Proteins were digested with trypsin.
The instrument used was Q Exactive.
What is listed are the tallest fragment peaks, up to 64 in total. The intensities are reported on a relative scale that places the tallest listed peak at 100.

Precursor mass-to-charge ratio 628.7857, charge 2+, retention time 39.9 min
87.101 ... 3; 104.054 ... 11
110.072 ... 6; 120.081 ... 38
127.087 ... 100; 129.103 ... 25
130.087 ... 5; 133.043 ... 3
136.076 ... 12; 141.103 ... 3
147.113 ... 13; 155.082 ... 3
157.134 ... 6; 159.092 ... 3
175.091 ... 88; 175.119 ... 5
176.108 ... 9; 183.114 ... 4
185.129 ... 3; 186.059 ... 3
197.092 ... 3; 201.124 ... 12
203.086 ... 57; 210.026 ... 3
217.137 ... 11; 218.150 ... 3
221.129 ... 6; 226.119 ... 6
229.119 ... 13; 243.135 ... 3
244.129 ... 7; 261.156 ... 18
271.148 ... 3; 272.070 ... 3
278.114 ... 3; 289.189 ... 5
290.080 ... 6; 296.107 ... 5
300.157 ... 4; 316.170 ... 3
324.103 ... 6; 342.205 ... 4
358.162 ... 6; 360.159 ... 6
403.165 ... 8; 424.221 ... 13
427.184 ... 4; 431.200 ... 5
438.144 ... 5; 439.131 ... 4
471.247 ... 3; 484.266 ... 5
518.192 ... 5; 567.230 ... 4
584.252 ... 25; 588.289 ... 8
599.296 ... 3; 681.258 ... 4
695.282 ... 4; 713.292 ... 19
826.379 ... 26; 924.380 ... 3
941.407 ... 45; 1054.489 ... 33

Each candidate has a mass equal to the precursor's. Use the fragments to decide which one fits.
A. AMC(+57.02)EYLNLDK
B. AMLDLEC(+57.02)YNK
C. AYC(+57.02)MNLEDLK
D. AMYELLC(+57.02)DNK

The answer is B.

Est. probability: 0.99
What each peak is: 104.054 is imm(M); 129.103 is y(1)-H2O+; 130.087 is y(1)-NH3+; 133.043 is imm(C(cam)); 136.076 is imm(Y); 147.113 is y(1)+; 175.091 is a(2)+; 201.124 is int(LD-CO); 203.086 is b(2)+; 229.119 is int(LD); 243.135 is int(LE); 244.129 is y(2)-NH3+; 261.156 is y(2)+; 272.070 is int(EC(+57.02)-H2O); 278.114 is int(YN); 290.080 is int(EC(+57.02)); 296.107 is int(C(+57.02)Y-CO); 316.170 is b(3)+; 324.103 is int(C(+57.02)Y); 342.205 is int(LDL); 358.162 is int(DLE); 360.159 is int(MLD); 403.165 is int(LEC(+57.02)); 424.221 is y(3)+; 431.200 is b(4)+; 438.144 is int(C(+57.02)YN); 471.247 is int(LDLE); 518.192 is int(DLEC(+57.02)); 567.230 is y(4)-NH3+; 584.252 is y(4)+; 695.282 is y(5)-H2O+; 713.292 is y(5)+; 826.379 is y(6)+; 924.380 is y(7)-NH3+; 941.407 is y(7)+; 1054.489 is y(8)+